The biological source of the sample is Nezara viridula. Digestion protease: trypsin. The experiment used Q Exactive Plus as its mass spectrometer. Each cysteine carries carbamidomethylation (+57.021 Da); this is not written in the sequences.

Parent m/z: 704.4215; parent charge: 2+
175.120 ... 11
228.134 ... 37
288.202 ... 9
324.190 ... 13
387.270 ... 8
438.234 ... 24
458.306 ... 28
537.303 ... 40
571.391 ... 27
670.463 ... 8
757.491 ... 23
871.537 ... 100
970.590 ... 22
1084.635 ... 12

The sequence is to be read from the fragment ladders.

The precursor at m/z 704.4215 with charge 2+ has a neutral mass of 1406.828 Da.

y-ion ladder, read starting at the C-terminus, from H2O plus a proton (19.018):
y1 175.120: +156.102 = R
y2 288.202: +113.082 = L/I
y3 387.270: +99.068 = V
y4 458.306: +71.036 = A
y5 571.391: +113.085 = L/I
y6 670.463: +99.072 = V
y7 757.491: +87.028 = S
y8 871.537: +114.046 = N
y9 970.590: +99.053 = V
y10 1084.635: +114.045 = N
Between the last y ion and the whole peptide (MH+): 323.20 = unidentified residues

Series: b; read from: N-terminus; start: a proton (1.007):
b? 324.190: +323.183 = unidentified residues
b? 438.234: +114.044 = N
b? 537.303: +99.069 = V

What the steps support is {323.183}NVNSVLAVLR; they leave the rest open. L stands for leucine or isoleucine, which have the same mass.

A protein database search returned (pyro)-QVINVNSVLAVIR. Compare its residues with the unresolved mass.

Gap 323.183 -> (pyro)-QVI (323.185)
Calculated mass 1406.825 Da; observed 1406.828 Da.

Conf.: 99%
Explained peaks: 175.120 is y1, 288.202 is y2, 387.270 is y3, 458.306 is y4, 571.391 is y5, 670.463 is y6, 757.491 is y7, 871.537 is y8, 970.590 is y9, 1084.635 is y10, 324.190 is b3, 438.234 is b4, 537.303 is b5, 228.134 is internal-IN